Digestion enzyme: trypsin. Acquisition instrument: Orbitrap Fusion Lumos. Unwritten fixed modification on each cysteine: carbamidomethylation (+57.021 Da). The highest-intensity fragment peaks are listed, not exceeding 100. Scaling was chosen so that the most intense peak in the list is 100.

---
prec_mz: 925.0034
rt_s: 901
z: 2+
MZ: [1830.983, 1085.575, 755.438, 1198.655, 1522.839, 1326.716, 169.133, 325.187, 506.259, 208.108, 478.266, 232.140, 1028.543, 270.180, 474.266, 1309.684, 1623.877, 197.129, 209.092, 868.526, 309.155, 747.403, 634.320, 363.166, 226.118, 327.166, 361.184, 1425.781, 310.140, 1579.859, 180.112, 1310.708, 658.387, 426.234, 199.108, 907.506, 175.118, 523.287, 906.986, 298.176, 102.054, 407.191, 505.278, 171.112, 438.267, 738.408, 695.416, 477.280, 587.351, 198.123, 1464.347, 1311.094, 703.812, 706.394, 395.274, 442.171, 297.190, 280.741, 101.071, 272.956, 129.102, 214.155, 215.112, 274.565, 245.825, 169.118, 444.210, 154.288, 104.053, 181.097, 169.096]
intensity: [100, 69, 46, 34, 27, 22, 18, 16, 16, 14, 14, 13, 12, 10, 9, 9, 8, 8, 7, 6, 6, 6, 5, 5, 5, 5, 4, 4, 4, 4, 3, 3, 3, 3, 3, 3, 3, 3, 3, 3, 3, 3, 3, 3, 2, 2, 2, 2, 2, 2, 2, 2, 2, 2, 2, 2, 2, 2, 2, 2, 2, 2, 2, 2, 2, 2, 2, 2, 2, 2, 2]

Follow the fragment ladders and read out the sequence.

The precursor appears at m/z 925.0034 with charge 2+; its neutral mass is 1847.992 Da.

y ions read from the C-terminal end; the starting point is water plus a proton (19.018):
y1 175.118: +156.100 = R
y2 232.140: +57.022 = G
y3 361.184: +129.044 = E
y4 474.266: +113.082 = L/I
y5 587.351: +113.085 = L/I
y6 658.387: +71.036 = A
y7 755.438: +97.051 = P
y8 868.526: +113.088 = L/I
y10 1085.575: +217.049 = a gap that fits C(+57.02) + G (order open)
y11 1198.655: +113.080 = L/I
y12 1326.716: +128.061 = Q
y13 1425.781: +99.065 = V
y14 1522.839: +97.058 = P
y15 1623.877: +101.038 = T
Whole peptide (MH+) minus the last y ion: 225.12 = a gap that fits P + Q (order open)

b ladder (N-terminus first), start = proton (1.007):
b2 226.118: +225.111 = a gap that fits P + Q (order open)
b3 327.166: +101.048 = T
b5 523.287: +196.121 = a gap that fits P + V (order open)

Combined: [225.111 Da]TPVQL[217.049 Da]LPALLEGR. These steps give only the mass of each gap. L = Leu or Ile.

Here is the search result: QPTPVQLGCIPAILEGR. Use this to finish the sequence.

225.111 = QP (calculated 225.111)
217.049 = GC(cam) (calculated 217.052)
Peptide mass: 1847.993 Da (calculated).

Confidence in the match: 0.99
Labelled peaks:
a1 101.071
Imm-E 102.054
int PA 169.096
int PV-CO 169.133
int LG 171.112
y1 175.118
int PT-H2O 181.097
int PV 197.129
a2 198.123
int PT 199.108
b2-H2O 208.108
b2-NH3 209.092
y2-NH3 215.112
b2 226.118
y2 232.140
int TPV 298.176
b3-H2O 309.155
b3-NH3 310.140
int PVQ 325.187
b3 327.166
y3 361.184
b4-NH3 407.191
int TPVQ 426.234
int PVQL 438.267
y4 474.266
b5-H2O 505.278
b5-NH3 506.259
b5 523.287
y5 587.351
b6-NH3 634.320
y6 658.387
y7-NH3 738.408
b7-NH3 747.403
y7 755.438
y8 868.526
y10 1085.575
y11 1198.655
y12-NH3 1309.684
y12 1326.716
y13 1425.781
y14 1522.839
y15 1623.877